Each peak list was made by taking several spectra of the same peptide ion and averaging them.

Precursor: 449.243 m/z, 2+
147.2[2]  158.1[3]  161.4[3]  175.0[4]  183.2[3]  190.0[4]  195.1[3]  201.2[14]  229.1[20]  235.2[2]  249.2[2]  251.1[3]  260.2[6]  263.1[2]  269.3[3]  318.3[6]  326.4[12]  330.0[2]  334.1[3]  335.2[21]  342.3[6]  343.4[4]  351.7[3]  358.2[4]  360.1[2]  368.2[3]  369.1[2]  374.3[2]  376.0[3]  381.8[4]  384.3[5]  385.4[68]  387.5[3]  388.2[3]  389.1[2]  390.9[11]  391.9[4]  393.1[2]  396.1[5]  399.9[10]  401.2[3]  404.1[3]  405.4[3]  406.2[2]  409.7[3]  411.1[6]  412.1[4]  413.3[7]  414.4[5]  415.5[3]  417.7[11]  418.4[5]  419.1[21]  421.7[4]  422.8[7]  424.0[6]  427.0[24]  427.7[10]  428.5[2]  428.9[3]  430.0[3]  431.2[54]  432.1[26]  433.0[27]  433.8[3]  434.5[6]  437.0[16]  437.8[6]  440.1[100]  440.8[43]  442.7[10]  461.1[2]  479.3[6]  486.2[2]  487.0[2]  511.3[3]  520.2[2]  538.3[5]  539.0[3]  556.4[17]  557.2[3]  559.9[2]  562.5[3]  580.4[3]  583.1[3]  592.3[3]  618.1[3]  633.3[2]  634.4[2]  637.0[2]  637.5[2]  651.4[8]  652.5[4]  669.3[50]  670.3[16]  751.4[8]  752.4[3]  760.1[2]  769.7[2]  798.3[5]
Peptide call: VELHTGNK, 99%
Mods: none
Intensity explained: 39%
Bonds covered: 6 of 7
From protein: Transcription elongation factor spt5 (spt5, O13936)
Residues: 758-765
Order not fixed by the main ion series: G6-N7
Explained peaks: 147.2 y1+; 318.3 y3+; 419.1 y4+; 556.4 y5+; 669.3 y6+; 335.2 y6++; 399.9 y7++; 229.1 b2+; 342.3 b3+; 479.3 b4+; 580.4 b5+; 751.4 b7+; 401.2 y4-H2O+; 538.3 y5-H2O+; 326.4 y6-H2O++; 390.9 y7-H2O++; 201.2 a2+; 440.1 parent-H2O++; 670.3 y6+ isotope; 752.4 b7+ isotope

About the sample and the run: The biological source of the sample is Schizosaccharomyces pombe. Fragmentation technique: CID. Fragment masses are of low resolution, good to about 0.5 m/z.